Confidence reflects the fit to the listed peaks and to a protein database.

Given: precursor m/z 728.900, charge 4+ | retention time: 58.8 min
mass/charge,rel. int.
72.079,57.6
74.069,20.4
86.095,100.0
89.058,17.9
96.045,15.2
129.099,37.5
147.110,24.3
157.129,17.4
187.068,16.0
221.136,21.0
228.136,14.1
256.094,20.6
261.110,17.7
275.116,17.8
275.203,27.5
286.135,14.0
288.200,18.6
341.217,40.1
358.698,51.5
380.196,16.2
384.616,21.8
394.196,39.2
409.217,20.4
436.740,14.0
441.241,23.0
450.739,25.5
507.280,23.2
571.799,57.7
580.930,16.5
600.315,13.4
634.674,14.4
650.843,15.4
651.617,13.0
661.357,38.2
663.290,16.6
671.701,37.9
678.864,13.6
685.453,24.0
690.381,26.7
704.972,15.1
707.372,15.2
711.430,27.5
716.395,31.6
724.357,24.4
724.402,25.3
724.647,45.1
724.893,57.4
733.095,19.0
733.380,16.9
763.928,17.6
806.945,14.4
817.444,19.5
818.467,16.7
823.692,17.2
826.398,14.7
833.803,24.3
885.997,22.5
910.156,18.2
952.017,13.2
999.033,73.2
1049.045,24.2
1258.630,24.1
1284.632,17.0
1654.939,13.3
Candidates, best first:
* ALNDHHVLLEGTLLKPNMVTPGSEAKK: 99%
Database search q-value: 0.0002
Source protein: Fructose-bisphosphate aldolase (L484_013807, W9R450)
Protein positions: 211-237
Precursor neutral mass: 2911.571 Da
Ions assigned: y1 147.110 | y2 275.203 | y7 716.395 | y7++ 358.698 | y8 817.444 | y8++ 409.217 | y12 1258.630 | y15++ 806.945 | y17++ 885.997 | y19+++ 671.701 | y23+++ 833.803 | y25+++ 910.156 | b7++ 394.196 | b8++ 450.739 | b9++ 507.280 | b10++ 571.799 | b11++ 600.315 | b12++ 650.843 | b13++ 707.372 | b14++ 763.928 | b15 1654.939 | b18++ 999.033 | parent-H2O++++ 724.402 | parent-NH3++++ 724.647 | internal LN 228.136 | immonium V 72.079 | immonium L/I 86.095 | parent-NH3++++ M+1 724.893

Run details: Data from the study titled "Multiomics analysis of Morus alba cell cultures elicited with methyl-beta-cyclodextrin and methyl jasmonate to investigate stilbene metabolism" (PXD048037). This one is from Morus alba. Lyophilized cells washed, phenol protein extraction, methanol/ammonium acetate precipitation, trypsin digestion, C18 cleanup; Agilent 1290 UHPLC with AdvanceBio Peptide mapping column, 3-40% ACN gradient, 6550 iFunnel Q-TOF, Auto MS/MS top 20, label-free. Recorded for this sample: material: suspension culture cells; extract: total protein, phenol extraction, tryptic digest; time: 24 h. The proteins underwent trypsin digestion. The peptide ions were fragmented by CID; the mass spectrometer was 6550 iFunnel Q-TOF LC/MS.